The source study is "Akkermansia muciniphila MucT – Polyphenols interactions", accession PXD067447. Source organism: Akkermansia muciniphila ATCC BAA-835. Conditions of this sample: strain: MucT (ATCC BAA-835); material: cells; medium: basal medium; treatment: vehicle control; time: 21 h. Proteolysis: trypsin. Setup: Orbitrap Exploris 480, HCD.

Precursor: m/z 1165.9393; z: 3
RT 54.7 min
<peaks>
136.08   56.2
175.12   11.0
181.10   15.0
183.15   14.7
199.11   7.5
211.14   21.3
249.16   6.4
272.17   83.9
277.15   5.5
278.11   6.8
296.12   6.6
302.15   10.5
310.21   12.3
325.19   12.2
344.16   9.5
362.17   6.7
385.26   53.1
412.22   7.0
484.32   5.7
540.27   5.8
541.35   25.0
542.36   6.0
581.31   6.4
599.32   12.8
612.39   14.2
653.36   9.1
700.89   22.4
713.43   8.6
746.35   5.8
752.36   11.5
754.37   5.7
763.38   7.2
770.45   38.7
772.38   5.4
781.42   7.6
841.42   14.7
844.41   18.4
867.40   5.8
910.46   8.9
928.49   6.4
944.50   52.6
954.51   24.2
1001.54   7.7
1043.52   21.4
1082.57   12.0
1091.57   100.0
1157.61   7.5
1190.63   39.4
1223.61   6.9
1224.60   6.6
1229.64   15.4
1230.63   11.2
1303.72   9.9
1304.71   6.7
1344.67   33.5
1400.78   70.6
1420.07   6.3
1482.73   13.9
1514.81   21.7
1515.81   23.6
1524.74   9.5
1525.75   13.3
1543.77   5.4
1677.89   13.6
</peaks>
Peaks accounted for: y1 +R 175.12 | y2 +P 272.17 | y3 +I 385.26 | y4 +V 484.32 | y5 +G 541.35 | y6 +A 612.39 | y7 +T 713.43 | y8 +G 770.45 | y9 +C(pam) 944.50 | y10 +F 1091.57 | y11 +V 1190.63 | y12 +L 1303.72 | y13 +P 1400.78 | y13^2+ 700.89 | y14 +N 1514.81 | y15 +Y 1677.89 | b3 +MGI 302.15 | b6 +PTV 599.32 | b9 +NGA 841.42 | b10 +I 954.51 | b11 +Q 1082.57 | b12 +F 1229.64 | b13 +D 1344.67 | b6-H2O 581.31 | b15-H2O 1524.74 | b15-NH3 1525.75 | int(PT-H2O) 181.10 | int(IP-CO) 183.15 | int(PT) 199.11 | int(IP) 211.14 | int(YI-CO) 249.16 | int(YI) 277.15 | int(YN) 278.11 | int(PLV) 310.21 | int(NPL) 325.19 | int(PTVN) 412.22 | int(PTVNGA) 540.27 | immonium Y 136.08 | y14 13C 1515.81
Peptide call: MGIPTVNGAIQFDPTYIYNPLVFC(pam)GTAGVIPR [very likely, 90%]
Chemical formula: C161H247N39O44S2
Monoisotopic mass: 3494.7731 Da
Precursor mass error: +6.6 ppm
Intensity explained: 81%
Bond coverage: 22 of 31
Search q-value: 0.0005
Order not shown by the fragments: M1-I3, P4-V6, N7-A9, P14-I17